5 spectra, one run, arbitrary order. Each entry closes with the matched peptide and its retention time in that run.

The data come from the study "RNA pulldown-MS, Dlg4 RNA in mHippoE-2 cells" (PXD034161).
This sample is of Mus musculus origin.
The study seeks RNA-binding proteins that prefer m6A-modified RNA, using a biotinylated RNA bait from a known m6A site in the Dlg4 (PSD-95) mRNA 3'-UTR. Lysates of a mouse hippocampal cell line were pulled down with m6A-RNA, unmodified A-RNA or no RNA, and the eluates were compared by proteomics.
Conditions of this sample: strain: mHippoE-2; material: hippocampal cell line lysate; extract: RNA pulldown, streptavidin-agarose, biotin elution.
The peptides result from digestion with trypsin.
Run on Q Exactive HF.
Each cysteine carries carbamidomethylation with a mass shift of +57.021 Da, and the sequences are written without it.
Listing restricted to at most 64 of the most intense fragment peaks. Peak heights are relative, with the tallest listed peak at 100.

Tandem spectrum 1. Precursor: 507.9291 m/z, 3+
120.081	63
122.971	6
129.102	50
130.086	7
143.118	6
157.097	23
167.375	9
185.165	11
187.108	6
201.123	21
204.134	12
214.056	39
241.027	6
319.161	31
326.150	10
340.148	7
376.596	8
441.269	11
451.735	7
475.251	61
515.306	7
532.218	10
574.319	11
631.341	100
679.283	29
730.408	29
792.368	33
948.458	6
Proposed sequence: NKCEFLVGVGVDGK, confident, 99%
Interpreted peaks:
y_2	204.134
y_3	319.161
y_5	475.251
y_6	574.319
y_7	631.341
y_8	730.408
b_4	532.218
b_5	679.283
b_5^2+	340.148
b_6	792.368
b_8	948.458
y_1-H2O	129.102
y_1-NH3	130.086
y_2-NH3	187.108
internal-VG	157.097
imm(F)	120.081
Eluted at 58.5 min

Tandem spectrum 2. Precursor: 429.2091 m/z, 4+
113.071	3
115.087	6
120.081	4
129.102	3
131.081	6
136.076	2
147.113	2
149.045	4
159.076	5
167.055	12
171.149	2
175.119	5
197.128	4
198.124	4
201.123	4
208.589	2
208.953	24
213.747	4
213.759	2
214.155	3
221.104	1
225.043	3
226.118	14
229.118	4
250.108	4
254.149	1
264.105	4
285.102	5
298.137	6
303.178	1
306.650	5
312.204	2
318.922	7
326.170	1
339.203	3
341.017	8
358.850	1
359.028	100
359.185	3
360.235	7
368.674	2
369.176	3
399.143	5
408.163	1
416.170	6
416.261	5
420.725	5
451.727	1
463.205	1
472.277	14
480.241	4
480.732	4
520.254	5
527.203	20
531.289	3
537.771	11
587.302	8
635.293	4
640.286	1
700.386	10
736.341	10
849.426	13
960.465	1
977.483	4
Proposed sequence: M[Oxidation]HNQIPQITCDGKR, confident, 99%
Interpreted peaks:
y_1	175.119
y_3	360.235
y_5	635.293
y_6	736.341
y_6^2+	368.674
y_7	849.426
y_8	977.483
y_9^2+	537.771
y_9^3+	358.850
b_2	285.102
b_3	399.143
b_4	527.203
b_4^2+	264.105
b_5	640.286
b_6^2+	369.176
y_8-H2O^2+	480.241
b_2-CH4SO	221.104
b_4-CH4SO	463.205
b_8-H2O	960.465
internal-QIP	339.203
Eluted at 38.9 min

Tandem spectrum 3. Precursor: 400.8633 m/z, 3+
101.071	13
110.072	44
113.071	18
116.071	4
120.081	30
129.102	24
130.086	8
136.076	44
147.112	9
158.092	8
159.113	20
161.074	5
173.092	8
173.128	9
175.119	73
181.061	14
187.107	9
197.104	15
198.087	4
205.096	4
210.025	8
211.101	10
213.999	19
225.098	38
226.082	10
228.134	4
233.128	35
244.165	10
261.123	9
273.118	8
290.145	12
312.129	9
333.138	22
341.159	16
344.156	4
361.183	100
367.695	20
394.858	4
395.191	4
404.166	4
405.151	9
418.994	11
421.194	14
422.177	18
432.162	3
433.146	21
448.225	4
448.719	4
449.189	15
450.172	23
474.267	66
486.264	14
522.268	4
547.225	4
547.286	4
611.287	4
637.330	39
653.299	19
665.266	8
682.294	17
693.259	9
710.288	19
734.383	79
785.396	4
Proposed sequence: QNSHPYLADR, confident, 99%
Interpreted peaks:
y_1	175.119
y_2	290.145
y_3	361.183
y_4	474.267
y_5	637.330
y_6	734.383
y_6^2+	367.695
y_1-NH3	158.092
y_2-NH3	273.118
y_3-NH3	344.156
b_2-H2O	225.098
b_2-NH3	226.082
b_3-H2O	312.129
b_4-H2O	449.189
b_4-NH3	450.172
b_5-NH3	547.225
b_6-NH3	710.288
a_1	101.071
precursor-H2O^3+	394.858
precursor-NH3^3+	395.191
internal-PY-CO	233.128
internal-PY	261.123
imm(H)	110.072
imm(Y)	136.076
Eluted at 33.4 min

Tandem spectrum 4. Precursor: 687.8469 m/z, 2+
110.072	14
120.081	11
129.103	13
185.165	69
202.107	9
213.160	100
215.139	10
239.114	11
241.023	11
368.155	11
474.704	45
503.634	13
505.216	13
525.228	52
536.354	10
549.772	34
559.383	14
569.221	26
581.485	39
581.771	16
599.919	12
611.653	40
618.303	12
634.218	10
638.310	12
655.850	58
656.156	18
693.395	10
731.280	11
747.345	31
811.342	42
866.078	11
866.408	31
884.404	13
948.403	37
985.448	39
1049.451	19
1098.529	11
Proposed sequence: VLLTHEIM[Oxidation]CSR, confident, 99%
Interpreted peaks:
y_4	569.221
y_6	811.342
y_7	948.403
y_7^2+	474.704
y_8	1049.451
y_8^2+	525.228
y_9^2+	581.771
y_10^2+	638.310
b_2	213.160
b_6	693.395
y_4-CH4SO	505.216
y_5-CH4SO	618.303
y_6-CH4SO	747.345
y_7-CH4SO	884.404
y_8-CH4SO	985.448
y_9-CH4SO	1098.529
y_9-CH4SO^2+	549.772
a_2	185.165
precursor-CH4SO^2+	655.850
internal-LT	215.139
internal-TH	239.114
internal-THE	368.155
imm(H)	110.072
Eluted at 45.3 min

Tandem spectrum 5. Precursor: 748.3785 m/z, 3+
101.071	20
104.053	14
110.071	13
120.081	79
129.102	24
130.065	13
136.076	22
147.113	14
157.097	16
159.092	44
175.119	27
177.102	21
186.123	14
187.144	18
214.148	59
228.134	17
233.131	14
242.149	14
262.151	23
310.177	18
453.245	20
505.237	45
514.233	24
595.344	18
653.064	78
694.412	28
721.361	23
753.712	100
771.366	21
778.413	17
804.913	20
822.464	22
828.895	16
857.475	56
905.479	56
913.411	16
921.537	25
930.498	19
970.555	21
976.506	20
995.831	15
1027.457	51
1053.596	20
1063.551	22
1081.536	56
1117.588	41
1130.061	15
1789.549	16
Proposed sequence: TERPDWQNVM[Oxidation]LYVTAIYK, confident, 99%
Interpreted peaks:
y_1	147.113
y_2	310.177
y_5	595.344
y_6	694.412
y_7	857.475
y_8	970.555
y_9	1117.588
b_7	913.411
b_8	1027.457
b_8^2+	514.233
y_1-H2O	129.102
y_9-CH4SO	1053.596
y_12-NH3^2+	721.361
b_8-H2O^2+	505.237
imm(Q)	101.071
imm(M)	104.053
imm(Y)	136.076
imm(W)	159.092
Eluted at 83.7 min